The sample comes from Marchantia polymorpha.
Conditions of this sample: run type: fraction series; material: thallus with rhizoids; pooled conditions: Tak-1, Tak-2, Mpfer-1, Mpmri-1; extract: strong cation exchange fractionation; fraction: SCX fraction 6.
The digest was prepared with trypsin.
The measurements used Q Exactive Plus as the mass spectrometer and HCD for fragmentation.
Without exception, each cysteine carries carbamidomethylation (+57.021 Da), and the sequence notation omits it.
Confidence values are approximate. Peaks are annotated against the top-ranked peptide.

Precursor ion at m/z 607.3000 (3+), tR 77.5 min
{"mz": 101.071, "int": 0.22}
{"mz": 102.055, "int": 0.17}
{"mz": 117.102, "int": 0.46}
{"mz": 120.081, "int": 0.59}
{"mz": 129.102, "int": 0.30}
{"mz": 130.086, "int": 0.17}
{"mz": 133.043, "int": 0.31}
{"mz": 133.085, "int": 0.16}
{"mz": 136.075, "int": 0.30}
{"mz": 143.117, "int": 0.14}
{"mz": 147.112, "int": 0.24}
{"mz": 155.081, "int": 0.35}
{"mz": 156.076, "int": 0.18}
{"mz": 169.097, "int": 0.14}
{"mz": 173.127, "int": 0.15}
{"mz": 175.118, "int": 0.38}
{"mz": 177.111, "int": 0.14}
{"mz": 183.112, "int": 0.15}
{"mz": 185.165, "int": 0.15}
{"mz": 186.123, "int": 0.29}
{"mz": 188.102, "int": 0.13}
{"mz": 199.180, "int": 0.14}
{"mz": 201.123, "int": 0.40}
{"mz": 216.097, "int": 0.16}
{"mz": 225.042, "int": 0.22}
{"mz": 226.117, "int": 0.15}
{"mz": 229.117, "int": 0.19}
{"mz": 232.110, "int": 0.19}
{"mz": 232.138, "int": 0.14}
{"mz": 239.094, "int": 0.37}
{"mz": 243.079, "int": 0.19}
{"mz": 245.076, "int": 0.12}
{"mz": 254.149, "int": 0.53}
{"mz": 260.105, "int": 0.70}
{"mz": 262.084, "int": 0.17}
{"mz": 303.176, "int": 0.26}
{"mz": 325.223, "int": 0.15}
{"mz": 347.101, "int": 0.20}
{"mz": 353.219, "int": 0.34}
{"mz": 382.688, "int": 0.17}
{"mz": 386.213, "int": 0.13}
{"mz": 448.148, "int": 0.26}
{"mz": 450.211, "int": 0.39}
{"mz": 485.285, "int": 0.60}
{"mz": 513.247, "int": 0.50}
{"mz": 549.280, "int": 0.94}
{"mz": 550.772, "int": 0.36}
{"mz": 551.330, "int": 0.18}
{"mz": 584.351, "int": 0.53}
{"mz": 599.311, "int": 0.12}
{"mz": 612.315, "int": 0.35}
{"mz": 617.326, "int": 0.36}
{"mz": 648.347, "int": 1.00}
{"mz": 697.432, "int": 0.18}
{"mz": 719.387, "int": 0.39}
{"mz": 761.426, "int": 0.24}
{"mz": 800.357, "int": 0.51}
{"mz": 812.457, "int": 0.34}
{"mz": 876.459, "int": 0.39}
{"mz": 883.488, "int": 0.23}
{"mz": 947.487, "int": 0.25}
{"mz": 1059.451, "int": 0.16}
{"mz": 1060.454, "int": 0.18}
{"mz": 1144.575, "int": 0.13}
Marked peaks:
* 133.043 = C(cam) immonium
* 175.118 = y1+
* 232.110 = a2+
* 232.138 = y2+
* 254.149 = PGV internal
* 260.105 = b2+
* 303.176 = y3+
* 347.101 = CAD internal
* 353.219 = PGVV internal
* 386.213 = y4-CH4SO+
* 448.148 = TCAD internal
* 450.211 = y4+
* 513.247 = b5+
* 549.280 = y5+
* 584.351 = y6-CH4SO+
* 612.315 = b6+
* 648.347 = y6+
* 697.432 = y7-CH4SO+
* 761.426 = y7+
* 812.457 = y8-CH4SO+
* 876.459 = y8+
* 947.487 = y9+
* 1059.451 = b10+
* 1060.454 = b10+ iso1
* 1144.575 = y11-CH4SO+
Possible sequences:
- VCPGVVTCADIVVM(+15.99)AGR, almost certain
Modifications: oxidation on M14 | Molecular formula: C75H130N22O24S3 | Matched intensity: 48% | Bonds covered: 12 of 16 | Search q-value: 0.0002 | Organism: Marchantia polymorpha | Stretches of unproven order: V1-C2, P3-V5, T7-C8